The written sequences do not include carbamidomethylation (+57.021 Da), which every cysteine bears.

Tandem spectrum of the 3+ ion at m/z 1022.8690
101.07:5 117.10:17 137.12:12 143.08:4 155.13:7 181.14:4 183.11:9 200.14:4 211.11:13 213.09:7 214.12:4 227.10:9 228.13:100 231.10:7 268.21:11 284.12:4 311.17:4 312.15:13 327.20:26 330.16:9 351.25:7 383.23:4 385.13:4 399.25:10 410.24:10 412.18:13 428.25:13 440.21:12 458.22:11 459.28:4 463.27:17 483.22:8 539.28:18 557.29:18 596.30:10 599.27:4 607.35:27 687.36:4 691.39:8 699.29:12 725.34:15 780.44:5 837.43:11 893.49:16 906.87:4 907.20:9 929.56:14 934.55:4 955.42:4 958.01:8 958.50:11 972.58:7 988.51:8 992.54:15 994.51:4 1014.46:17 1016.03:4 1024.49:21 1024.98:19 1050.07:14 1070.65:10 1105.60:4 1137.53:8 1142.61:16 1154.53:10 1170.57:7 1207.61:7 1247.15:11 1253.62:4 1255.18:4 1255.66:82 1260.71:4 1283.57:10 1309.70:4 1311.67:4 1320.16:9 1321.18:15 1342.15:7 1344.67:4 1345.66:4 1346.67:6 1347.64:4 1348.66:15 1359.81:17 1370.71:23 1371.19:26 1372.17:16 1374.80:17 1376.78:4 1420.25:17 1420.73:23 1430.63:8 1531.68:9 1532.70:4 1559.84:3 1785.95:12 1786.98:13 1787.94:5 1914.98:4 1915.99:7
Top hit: VQVTEPEGQAIEPEGQPIKTETQGIM[Oxidation]LK
Estimated probability: 90%
Other contenders: nothing close
Formula: C132H220N34O47S; Precursor error: +8.5 ppm; Protein match: Coiled-coil domain-containing protein 15 (CCDC15, Q0P6D6); Protein positions: 367-394
Assigned peaks:
- 228.13: b2
- 1255.66: y23++
- 327.20: b3
- 1370.71: y25++
- 539.28: b5-H2O
- 557.29: b5
- 1420.25: y26++
- 1374.80: y12
- 893.49: y16++
- 1142.61: y21++
- 1050.07: y19++
- 211.11: b2-NH3
- 428.25: b4
- 1785.95: y16
- 958.50: y17++ 13C
- 1247.15: y23-NH3++
- 410.24: b4-H2O
- 1320.16: y24++
- 958.01: y17++
- 1915.99: y17 13C
- 101.07: imm Q
- 780.44: y14++
- 284.12: PEG internal
- 200.14: a2
- 1260.71: y11-NH3
- 1311.67: y24-NH3++
- 1914.98: y17
- 1016.03: b19++
- 1559.84: y14

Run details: The sample was obtained from Homo sapiens. Sample conditions: extract: whole proteome; method: triplex SILAC (light/medium/heavy), basic reversed-phase fractionation, Q Exactive; silac mix: light lenalidomide 1 uM, medium lenalidomide 10 uM, heavy DMSO; fraction: 21. Enzymatic digestion was performed using trypsin. The fragments were produced by HCD.